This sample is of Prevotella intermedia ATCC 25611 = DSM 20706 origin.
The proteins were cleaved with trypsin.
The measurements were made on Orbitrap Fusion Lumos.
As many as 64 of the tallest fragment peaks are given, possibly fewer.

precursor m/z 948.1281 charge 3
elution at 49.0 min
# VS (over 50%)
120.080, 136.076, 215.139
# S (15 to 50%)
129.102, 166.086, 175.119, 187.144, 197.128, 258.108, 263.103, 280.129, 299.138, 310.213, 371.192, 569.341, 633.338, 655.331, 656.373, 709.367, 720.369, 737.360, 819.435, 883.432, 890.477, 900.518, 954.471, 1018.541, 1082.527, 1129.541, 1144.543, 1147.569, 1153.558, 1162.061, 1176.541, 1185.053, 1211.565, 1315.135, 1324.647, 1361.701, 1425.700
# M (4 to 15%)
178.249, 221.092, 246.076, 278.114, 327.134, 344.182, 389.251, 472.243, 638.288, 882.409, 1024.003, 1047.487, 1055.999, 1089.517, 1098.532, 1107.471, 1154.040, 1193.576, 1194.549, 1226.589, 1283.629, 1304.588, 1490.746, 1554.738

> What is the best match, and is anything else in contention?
{"ITLEQFFTGNHETLEQAYSPM[+15.9949]TIR": 0.90, "ITLEQFFTGNHETLEQAYSP[+15.9949]MTIR": 0.05}
These differ only in where the modification sits.

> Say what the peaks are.
120.08 → Imm-F
136.08 → Imm-Y
175.12 → y1
187.14 → a2
197.13 → b2-H2O
215.14 → b2
258.11 → internal EQ
310.21 → b3-H2O
344.18 → internal TLE
371.19 → internal LEQ
389.25 → y3
569.34 → y5-CH4SO
633.34 → y5
656.37 → y6-CH4SO
720.37 → y6
819.44 → y7-CH4SO
883.43 → y7
890.48 → y8-CH4SO
954.47 → y8
1047.49 → y18-NH3^2
1056.00 → y18^2
1082.53 → y9
1129.54 → y19^2
1147.57 → y10-CH4SO
1154.04 → b20^2
1185.05 → y20-NH3^2
1193.58 → y20^2
1194.55 → y10-NH3
1211.57 → y10
1324.65 → y11
1361.70 → y12-CH4SO
1425.70 → y12
1490.75 → y13-CH4SO
1554.74 → y13

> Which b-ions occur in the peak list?
b2 and b20.

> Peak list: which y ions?
y1, y3, y5, y6, y7, y8, y9, y10, y11, y12, y13, y18, y19 and y20.

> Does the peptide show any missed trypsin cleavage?
No missed sites.